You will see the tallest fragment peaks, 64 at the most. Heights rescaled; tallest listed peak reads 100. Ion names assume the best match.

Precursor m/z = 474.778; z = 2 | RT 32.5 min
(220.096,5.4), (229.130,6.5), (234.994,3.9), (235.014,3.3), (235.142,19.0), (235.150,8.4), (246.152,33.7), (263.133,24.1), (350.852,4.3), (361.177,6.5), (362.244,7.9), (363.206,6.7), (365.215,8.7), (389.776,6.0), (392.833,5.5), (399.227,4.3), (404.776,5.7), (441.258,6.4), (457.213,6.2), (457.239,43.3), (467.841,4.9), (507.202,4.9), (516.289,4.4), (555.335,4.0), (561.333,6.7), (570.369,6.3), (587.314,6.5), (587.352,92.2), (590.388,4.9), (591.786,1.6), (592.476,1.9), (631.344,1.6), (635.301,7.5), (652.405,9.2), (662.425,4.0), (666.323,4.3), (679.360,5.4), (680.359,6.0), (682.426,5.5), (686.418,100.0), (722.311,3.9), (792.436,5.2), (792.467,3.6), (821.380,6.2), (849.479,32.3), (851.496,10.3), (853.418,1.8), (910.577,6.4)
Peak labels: 246.152 y2; 361.177 y3; 587.352 y5; 686.418 y6; 849.479 y7; 229.130 y2-NH3; 457.239 y4-NH3; 570.369 b5-H2O; 235.142 a2
Top hit: VYVLIDAR
Assignment confidence: 99%
PTMs: none
Calculated mass: 947.5440 Da
Share of listed intensity explained: 60%
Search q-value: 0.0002
Observed mass: 947.541 Da
Order not shown by the fragments: A7-R8

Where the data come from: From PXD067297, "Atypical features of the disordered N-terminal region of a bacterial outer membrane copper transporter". Origin (species): Caulobacter vibrioides NA1000. Sample conditions: strain: NA1000; medium: PYE. Protein digestion was performed with trypsin. Spectra were acquired on timsTOF Pro.